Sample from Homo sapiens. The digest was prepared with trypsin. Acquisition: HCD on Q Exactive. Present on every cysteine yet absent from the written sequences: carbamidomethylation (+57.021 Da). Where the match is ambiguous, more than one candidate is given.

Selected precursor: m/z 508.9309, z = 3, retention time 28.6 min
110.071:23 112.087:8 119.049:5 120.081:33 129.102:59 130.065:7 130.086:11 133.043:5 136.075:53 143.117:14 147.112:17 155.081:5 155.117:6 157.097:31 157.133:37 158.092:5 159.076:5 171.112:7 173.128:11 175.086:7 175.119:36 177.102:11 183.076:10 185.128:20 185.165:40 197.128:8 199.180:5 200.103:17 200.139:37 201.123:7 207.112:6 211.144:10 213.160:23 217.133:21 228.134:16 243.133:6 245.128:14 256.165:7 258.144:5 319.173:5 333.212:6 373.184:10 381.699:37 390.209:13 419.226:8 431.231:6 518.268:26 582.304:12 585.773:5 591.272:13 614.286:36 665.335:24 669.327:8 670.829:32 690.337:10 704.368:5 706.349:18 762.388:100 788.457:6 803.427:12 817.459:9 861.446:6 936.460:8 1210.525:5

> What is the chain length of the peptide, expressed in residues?
The peptide has 13 residues.

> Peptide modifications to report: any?
Negative.

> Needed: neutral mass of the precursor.
1523.771 Da. Working: subtract the proton mass 1.00728 from the m/z, then multiply by 3.

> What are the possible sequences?
* LALGGCTNRPFYR (0.99)

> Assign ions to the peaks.
136.075 -> imm Y, 157.133 -> a2, 175.119 -> y1, 614.286 -> y10^2+, 120.081 -> imm F, 670.829 -> y11^2+, 185.128 -> b2, 706.349 -> y12^2+, 228.134 -> internal LGG, 582.304 -> y4, 936.460 -> y7-17, 112.087 -> imm R-17, 158.092 -> y1-17, 585.773 -> y9^2+, 133.043 -> imm C(cam)

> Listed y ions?
y1, y4, y9, y10, y11 and y12.

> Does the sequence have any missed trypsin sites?
Count: 0.

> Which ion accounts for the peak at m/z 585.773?
The ion y9^2+ gives the peak at m/z 585.773; it corresponds to the last 9 residues (GCTNRPFYR), charge 2+.

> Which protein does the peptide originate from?
Small ribosomal subunit protein bS16m (MRPS16, Q9Y3D3), residues 21 to 33.